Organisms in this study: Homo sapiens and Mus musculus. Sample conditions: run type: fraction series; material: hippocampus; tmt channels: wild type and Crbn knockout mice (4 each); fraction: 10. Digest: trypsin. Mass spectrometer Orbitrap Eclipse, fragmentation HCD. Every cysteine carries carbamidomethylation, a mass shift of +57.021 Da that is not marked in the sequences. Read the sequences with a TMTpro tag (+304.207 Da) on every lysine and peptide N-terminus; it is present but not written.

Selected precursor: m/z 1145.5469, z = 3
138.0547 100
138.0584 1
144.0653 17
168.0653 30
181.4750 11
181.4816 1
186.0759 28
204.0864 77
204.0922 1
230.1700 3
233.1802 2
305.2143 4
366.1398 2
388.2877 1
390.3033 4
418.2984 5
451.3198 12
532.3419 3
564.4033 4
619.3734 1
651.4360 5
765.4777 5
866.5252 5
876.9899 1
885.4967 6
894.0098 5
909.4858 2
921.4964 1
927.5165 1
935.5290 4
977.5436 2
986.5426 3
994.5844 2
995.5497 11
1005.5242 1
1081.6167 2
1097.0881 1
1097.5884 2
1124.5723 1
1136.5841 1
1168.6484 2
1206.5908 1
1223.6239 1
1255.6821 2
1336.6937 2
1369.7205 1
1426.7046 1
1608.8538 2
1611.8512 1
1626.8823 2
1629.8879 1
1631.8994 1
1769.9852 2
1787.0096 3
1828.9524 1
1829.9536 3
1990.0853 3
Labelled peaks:
* 451.3198 = y1 +K
* 564.4033 = y2 +L
* 651.4360 = y3 +S
* 765.4777 = y4 +N
* 866.5252 = y5 +T
* 994.5844 = y6 +Q
* 1081.6167 = y7 +S
* 1168.6484 = y8 +S
* 1255.6821 = y9 +S
* 1369.7205 = y10 +N
* 418.2984 = b1 +L
* 532.3419 = b2 +N
* 619.3734 = b3 +S
* 921.4964 = b6 +SSQ
* 1136.5841 = b8 +TN
* 1223.6239 = b9 +S
* 1336.6937 = b10 +L
* 1005.5242 = b7-NH3
* 1206.5908 = b9-NH3
* 390.3033 = a1
* 138.0547 = HexNAc fragment
* 144.0653 = HexNAc fragment
* 168.0653 = HexNAc-2H2O
* 186.0759 = HexNAc-H2O
* 204.0864 = HexNAc
* 366.1398 = HexHexNAc
* 894.0098 = Y0²⁺
* 995.5497 = Y1²⁺
* 1097.0881 = Y2²⁺
* 1787.0096 = Y0
* 1990.0853 = Y1
* 305.2143 = intact tag
* 1097.5884 = Y2²⁺+i
Interpretation: LNSSSQTNSLK, glycosylated (about 1648 Da of glycan, composition uncertain)
Confidence: high, 90%